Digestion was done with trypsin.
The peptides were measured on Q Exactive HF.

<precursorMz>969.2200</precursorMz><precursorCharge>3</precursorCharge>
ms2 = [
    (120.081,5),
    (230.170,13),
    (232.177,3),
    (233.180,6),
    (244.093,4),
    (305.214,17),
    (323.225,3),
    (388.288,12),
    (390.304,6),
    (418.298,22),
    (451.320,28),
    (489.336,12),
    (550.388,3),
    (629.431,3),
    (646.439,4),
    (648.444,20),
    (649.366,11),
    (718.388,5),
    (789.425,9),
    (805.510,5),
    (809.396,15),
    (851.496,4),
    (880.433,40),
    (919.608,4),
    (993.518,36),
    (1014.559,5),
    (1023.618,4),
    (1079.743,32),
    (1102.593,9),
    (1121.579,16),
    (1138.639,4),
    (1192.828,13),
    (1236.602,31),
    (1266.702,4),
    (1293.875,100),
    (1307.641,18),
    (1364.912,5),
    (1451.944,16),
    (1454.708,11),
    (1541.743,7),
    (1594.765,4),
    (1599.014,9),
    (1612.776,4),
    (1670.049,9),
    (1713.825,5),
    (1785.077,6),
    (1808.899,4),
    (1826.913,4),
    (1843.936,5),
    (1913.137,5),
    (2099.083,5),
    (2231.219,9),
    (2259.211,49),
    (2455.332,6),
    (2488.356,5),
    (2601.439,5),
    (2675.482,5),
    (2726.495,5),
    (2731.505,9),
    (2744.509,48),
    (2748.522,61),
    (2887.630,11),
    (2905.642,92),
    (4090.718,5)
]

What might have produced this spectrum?
[TMTpro]-LAC[Carbamidomethyl]C[Carbamidomethyl]ALQDAFSATLK[TMTpro]PVK[TMTpro] (confidence 99%)

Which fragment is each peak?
{"y6": 1293.875, "precursor": 2905.642, "b15": 2259.211, "b5": 880.433, "b6": 993.518, "y4": 1079.743, "b8": 1236.602, "y1": 451.320, "b1": 418.298, "b9": 1307.641, "tag ion": 305.214, "b7": 1121.579, "y8": 1451.944, "b4": 809.396, "y5": 1192.828, "b2": 489.336, "b3": 649.366, "b10": 1454.708, "a15": 2231.219, "y10": 1670.049, "y9": 1599.014, "b11": 1541.743, "b17": 2455.332, "a1": 390.304, "y11": 1785.077, "y7": 1364.912, "immonium F": 120.081, "y12": 1913.137, "y17": 2488.356, "b13": 1713.825, "b12": 1612.776, "b12-H2O": 1594.765, "b14": 1826.913, "QD internal": 244.093, "b14-H2O": 1808.899, "y3-H2O": 629.431, "y2": 550.388}

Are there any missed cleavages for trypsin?
No site was missed.